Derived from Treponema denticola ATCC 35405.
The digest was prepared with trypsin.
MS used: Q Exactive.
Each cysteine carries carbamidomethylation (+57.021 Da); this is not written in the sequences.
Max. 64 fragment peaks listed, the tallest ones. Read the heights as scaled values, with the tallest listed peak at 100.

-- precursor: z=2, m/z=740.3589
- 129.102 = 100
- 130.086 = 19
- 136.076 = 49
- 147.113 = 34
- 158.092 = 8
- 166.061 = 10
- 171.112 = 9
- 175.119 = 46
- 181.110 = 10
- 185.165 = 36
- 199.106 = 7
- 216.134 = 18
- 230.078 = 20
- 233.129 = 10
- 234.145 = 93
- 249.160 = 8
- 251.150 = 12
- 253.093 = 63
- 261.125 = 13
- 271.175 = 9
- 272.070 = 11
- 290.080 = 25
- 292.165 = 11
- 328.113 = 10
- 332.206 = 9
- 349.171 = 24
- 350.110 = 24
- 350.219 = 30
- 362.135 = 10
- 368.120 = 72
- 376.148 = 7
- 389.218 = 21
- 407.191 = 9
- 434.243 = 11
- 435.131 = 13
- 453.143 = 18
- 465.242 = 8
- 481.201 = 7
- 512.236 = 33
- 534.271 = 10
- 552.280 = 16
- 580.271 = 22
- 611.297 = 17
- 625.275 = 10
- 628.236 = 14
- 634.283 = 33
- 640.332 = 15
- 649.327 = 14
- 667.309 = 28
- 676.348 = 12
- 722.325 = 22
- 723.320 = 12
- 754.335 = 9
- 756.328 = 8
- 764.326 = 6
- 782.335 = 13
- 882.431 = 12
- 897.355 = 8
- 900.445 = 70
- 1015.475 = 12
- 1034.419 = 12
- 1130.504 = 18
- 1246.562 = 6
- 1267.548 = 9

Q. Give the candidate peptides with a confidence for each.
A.
1. VIHDDPYKYDSK (confidence 0.99)

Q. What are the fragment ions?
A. y1-H2O (129.102); y1-NH3 (130.086); immonium Y (136.076); y1 (147.113); a2 (185.165); y2-H2O (216.134); int(PY-CO) (233.129); y2 (234.145); int(IH) (251.150); int(HD) (253.093); int(PY) (261.125); int(YK) (292.165); int(DDP) (328.113); b3-H2O (332.206); y3 (349.171); b3 (350.219); int(HDD) (368.120); int(DPY) (376.148); int(PYK) (389.218); int(KYD) (407.191); b4 (465.242); int(IHDD) (481.201); y4 (512.236); a5 (552.280); b5 (580.271); y10-H2O++ (625.275); y10++ (634.283); y5 (640.332); b11++ (667.309); y7-H2O (882.431); y7 (900.445); y8 (1015.475); y9 (1130.504); b10 (1246.562); y10 (1267.548)

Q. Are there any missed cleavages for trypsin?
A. Yes; the enzyme missed 1, after K8.

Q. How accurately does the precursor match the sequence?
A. Error -0.6 ppm vs. calculated m/z 740.3594.

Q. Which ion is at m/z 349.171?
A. The identity of the m/z 349.171 peak is y3: the last 3 residues (DSK), charge 1+.